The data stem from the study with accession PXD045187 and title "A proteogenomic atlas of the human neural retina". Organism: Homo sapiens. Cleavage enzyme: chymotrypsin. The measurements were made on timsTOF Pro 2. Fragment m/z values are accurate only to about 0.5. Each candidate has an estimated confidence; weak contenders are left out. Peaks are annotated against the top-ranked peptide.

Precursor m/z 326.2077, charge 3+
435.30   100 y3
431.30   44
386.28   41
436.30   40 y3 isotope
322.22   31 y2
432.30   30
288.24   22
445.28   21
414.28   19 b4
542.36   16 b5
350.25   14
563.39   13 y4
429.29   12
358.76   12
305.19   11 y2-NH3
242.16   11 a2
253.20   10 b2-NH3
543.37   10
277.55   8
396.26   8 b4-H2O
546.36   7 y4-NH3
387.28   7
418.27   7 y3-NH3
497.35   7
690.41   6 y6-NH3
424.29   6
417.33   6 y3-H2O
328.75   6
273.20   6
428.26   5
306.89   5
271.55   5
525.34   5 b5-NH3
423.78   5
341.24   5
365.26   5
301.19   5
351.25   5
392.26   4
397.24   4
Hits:
1. IRGSKIRF - 90%
PTMs: none
Formula: C44H77N15O10
Matched intensity: 50%
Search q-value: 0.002
From protein: Small nuclear ribonucleoprotein Sm D3 (SNRPD3, P62318)
Residues: 63-70